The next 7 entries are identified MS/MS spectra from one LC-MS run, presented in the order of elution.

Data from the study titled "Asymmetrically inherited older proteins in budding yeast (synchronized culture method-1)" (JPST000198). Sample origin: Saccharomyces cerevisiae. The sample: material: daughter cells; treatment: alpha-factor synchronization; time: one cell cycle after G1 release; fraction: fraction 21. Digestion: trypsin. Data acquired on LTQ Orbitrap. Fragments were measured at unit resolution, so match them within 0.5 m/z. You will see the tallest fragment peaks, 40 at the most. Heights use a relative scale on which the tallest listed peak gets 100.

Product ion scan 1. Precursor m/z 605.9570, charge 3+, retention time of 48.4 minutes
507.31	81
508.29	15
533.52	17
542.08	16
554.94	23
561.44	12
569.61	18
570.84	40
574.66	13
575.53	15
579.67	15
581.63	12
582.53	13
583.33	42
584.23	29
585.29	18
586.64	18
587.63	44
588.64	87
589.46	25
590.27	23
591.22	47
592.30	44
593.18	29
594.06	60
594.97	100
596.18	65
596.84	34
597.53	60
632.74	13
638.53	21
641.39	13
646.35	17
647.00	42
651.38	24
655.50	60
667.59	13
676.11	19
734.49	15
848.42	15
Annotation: 507.31 (y4) | 508.29 (y4 13C) | 542.08 (b10²⁺) | 554.94 (y9²⁺) | 583.33 (y10²⁺) | 651.38 (b6) | 655.50 (b12²⁺) | 676.11 (y12²⁺) | 734.49 (y6) | 848.42 (y7)
Sequences that fit:
- SQHIGQGPYNQVNMSR, probability 0.90
Protein match: Suppressor protein MPT5 (MPT5, P39016)
Precursor neutral mass: 1814.849 Da

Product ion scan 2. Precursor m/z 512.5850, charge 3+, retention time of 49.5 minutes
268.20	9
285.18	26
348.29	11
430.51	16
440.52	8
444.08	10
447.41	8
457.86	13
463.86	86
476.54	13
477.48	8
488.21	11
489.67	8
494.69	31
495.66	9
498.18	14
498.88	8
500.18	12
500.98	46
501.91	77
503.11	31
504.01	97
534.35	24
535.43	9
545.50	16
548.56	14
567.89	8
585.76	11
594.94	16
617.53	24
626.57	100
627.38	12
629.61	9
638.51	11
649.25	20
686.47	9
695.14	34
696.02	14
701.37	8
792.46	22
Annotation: 285.18 (b2) | 348.29 (y3) | 447.41 (y4) | 463.86 (y11³⁺) | 500.18 (y8²⁺) | 501.91 (b7²⁺) | 534.35 (y5) | 535.43 (y5 13C) | 545.50 (b8²⁺) | 548.56 (y9²⁺) | 594.94 (b9²⁺) | 626.57 (y10²⁺) | 638.51 (b10²⁺) | 649.25 (y6) | 695.14 (y11²⁺) | 701.37 (b5)
Sequences that fit:
- FHRPYWDSVSNK, probability 0.99
Protein match: Calcium/calmodulin-dependent protein kinase I (CMK1, P27466)
Precursor neutral mass: 1534.733 Da

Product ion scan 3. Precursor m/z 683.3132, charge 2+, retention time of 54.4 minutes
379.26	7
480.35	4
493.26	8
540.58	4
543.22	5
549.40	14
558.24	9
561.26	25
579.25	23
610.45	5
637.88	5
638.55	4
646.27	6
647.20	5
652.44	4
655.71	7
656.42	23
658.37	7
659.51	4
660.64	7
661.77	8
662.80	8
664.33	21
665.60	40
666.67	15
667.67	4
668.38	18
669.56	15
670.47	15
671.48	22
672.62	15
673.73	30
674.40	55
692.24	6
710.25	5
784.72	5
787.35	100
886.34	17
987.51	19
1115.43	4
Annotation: 480.35 (b4) | 493.26 (y4) | 549.40 (y9-H2O²⁺) | 558.24 (y9²⁺) | 561.26 (b5-H2O) | 579.25 (b5) | 656.42 (y5) | 674.40 (prec-H2O²⁺) | 710.25 (b6) | 787.35 (y6) | 886.34 (y7) | 987.51 (y8 or b8) | 1115.43 (y9)
Sequences that fit:
- YSQTVMYNTMK, probability 0.99
Protein match: Mitochondrial fusion and transport protein UGO1 (UGO1, Q03327)
Precursor neutral mass: 1364.612 Da

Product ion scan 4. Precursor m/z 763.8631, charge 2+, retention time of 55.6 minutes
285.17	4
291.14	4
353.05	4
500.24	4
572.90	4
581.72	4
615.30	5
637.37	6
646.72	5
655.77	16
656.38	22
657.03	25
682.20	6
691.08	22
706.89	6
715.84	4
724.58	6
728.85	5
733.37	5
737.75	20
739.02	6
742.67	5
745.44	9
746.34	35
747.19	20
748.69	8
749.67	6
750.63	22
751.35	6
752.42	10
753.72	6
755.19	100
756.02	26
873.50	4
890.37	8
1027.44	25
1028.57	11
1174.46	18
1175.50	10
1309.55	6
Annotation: 353.05 (b3) | 500.24 (b4) | 581.72 (b9²⁺) | 615.30 (y5) | 637.37 (b5) | 656.38 (y10²⁺) | 691.08 (b11²⁺) | 706.89 (y11²⁺) | 745.44 (y6-NH3) | 755.19 (prec-H2O²⁺) | 873.50 (y7-NH3) | 890.37 (y7) | 1027.44 (y8) | 1028.57 (y8 13C) | 1174.46 (y9) | 1175.50 (y9 13C) | 1309.55 (b10)
Sequences that fit:
- NTHFHQFSYFAK, probability 0.99
Protein match: ER-derived vesicles protein ERV46 (ERV46, P39727)
Precursor neutral mass: 1525.712 Da

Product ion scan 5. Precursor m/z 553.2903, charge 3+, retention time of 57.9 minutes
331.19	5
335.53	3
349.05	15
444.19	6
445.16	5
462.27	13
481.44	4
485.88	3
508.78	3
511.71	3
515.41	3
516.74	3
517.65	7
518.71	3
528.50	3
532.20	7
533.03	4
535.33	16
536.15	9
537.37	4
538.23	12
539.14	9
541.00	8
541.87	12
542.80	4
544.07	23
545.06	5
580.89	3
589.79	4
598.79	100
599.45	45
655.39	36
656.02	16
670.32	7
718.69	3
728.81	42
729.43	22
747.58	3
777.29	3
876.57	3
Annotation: 349.05 (b3 or y3) | 444.19 (b4-H2O) | 462.27 (b4) | 598.79 (y11²⁺) | 655.39 (y12²⁺ or b12²⁺) | 670.32 (y6) | 728.81 (y13²⁺)
Sequences that fit:
- NSFIPSTQIPHSTTK, probability 0.90
Protein match: Transcriptional regulatory protein TOD6 (TOD6, P34219)
Precursor neutral mass: 1656.849 Da

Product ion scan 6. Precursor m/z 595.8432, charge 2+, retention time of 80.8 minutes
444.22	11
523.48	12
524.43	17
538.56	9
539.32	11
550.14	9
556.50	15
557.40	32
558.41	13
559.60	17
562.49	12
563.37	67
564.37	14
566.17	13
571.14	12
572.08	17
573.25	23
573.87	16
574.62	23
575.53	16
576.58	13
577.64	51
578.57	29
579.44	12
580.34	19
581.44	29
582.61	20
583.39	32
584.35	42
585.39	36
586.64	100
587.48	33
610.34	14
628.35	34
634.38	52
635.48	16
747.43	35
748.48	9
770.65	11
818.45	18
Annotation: 444.22 (b5) | 539.32 (b6-H2O) | 557.40 (b6) | 558.41 (b6 13C) | 563.37 (y5) | 564.37 (y5 13C) | 586.64 (prec-H2O²⁺) | 610.34 (b7-H2O) | 628.35 (b7) | 634.38 (y6) | 635.48 (y6 13C) | 747.43 (y7) | 748.48 (y7 13C) | 818.45 (y8)
Sequences that fit:
- STLAALAPAFTK, probability 0.90
Protein match: Silent chromatin protein ESC1 (ESC1, Q03661)
Precursor neutral mass: 1189.672 Da

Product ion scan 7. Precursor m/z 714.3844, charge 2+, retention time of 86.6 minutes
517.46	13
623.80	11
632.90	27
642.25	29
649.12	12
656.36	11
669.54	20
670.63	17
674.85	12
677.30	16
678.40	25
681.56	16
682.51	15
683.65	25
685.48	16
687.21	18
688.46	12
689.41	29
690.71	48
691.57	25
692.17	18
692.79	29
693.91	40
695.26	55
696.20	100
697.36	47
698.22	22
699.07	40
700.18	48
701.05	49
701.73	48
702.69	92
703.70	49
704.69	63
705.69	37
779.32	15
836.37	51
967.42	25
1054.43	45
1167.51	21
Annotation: 517.46 (y5) | 632.90 (y12²⁺) | 649.12 (b6) | 779.32 (y7) | 836.37 (y8) | 967.42 (y9) | 1054.43 (y10) | 1167.51 (y11)
Sequences that fit:
- YPLSMGYVGVITK, probability 0.90
Protein match: Dynamin-like GTPase MGM1, mitochondrial (MGM1, P32266)
Precursor neutral mass: 1426.754 Da